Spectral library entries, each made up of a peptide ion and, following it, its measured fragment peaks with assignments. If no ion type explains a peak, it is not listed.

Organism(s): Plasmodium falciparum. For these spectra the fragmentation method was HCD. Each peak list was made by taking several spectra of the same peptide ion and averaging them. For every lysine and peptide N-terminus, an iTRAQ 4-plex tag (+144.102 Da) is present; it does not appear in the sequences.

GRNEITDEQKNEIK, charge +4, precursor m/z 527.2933
236.641 <0.15> b3++
291.215 <0.49> y1+
301.163 <0.30> b4++
404.299 <0.46> y2+
460.295 <0.17> y5++
465.742 <1.00> b7++
487.265 <0.16> b10+++
515.326 <0.21> y3-H2O+
515.813 <0.24> y6-NH3++
522.791 <0.43> parent-H2O++++
523.039 <0.84> parent-NH3++++
523.289 <0.54> parent-NH3++++ 13C
524.324 <0.19> y6++
525.279 <0.19> b11+++
530.263 <0.27> b8++
568.292 <0.41> b12+++
579.840 <0.29> y7-H2O++
584.291 <0.35> b4-NH3+
588.845 <0.51> y7++
646.359 <0.30> y8++
647.385 <0.30> y4+
696.882 <0.46> y9++
ID confidence: near certain, 99%

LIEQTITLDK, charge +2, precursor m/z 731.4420
145.108 <0.34> tag ion
201.124 <0.06> internal-LD-CO
229.119 <0.04> internal-LD
230.198 <0.10> a1+
258.194 <0.23> b1+
291.215 <1.00> y1+
371.278 <0.08> b2+
406.242 <0.16> y2+
472.326 <0.04> a3+
500.320 <0.20> b3+
519.327 <0.13> y3+
600.387 <0.04> a4+
620.377 <0.27> y4+
628.380 <0.17> b4+
711.419 <0.10> b5-H2O+
722.436 <0.05> parent-H2O++
722.935 <0.07> parent-NH3++
729.429 <0.06> b5+
733.460 <0.09> y5+
824.502 <0.03> b6-H2O+
834.508 <0.12> y6+
945.540 <0.03> y7-NH3+
962.567 <0.06> y7+
1091.606 <0.06> y8+
1204.690 <0.04> y9+
ID confidence: near certain, 99%

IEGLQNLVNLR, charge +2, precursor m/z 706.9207
145.108 <0.54> tag ion
158.092 <0.18> y1-NH3+
175.119 <0.25> y1+
258.193 <0.21> b1+
288.203 <0.19> y2+
359.242 <0.14> a2+
385.219 <0.30> y3-NH3+
387.236 <0.20> b2+
402.246 <0.67> y3+
444.257 <0.86> b3+
501.314 <0.66> y4+
529.347 <0.68> a4+
557.341 <0.87> b4+
614.401 <0.39> y5+
685.400 <0.57> b5+
697.912 <0.19> parent-H2O++
698.411 <0.55> parent-NH3++
711.414 <0.22> y6-NH3+
728.441 <0.77> y6+
799.442 <0.61> b6+
839.474 <0.22> y7-NH3+
856.500 <1.00> y7+
912.527 <0.32> b7+
969.583 <0.22> y8+
1011.595 <0.13> b8+
1026.605 <0.86> y9+
1155.648 <0.45> y10+
ID confidence: near certain, 99%

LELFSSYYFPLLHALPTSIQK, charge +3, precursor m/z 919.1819
110.071 <0.36> imm. H
136.076 <0.48> imm. Y
145.107 <0.21> tag ion
183.149 <0.16> internal-PL-CO
209.103 <0.15> internal-HA
211.144 <0.25> internal-PL
258.193 <0.13> b1+
291.216 <0.43> y1+
322.187 <0.12> internal-LHA
387.236 <0.20> b2+
402.248 <0.10> y2-NH3+
419.276 <0.22> y2+
500.320 <0.30> b3+
619.394 <0.15> y4+
647.389 <0.20> b4+
731.447 <0.13> y12++
803.440 <0.14> b6-H2O+
817.491 <1.00> y6+
877.969 <0.12> b13++
878.469 <0.15> b13++ 13C
913.487 <0.16> b14++
930.574 <0.28> y7+
966.508 <0.29> b7-H2O+
970.027 <0.10> b15++
1001.615 <0.25> y8+
1138.674 <0.14> y9+
1147.588 <0.29> b8+
1294.659 <0.20> b9+
ID confidence: near certain, 99%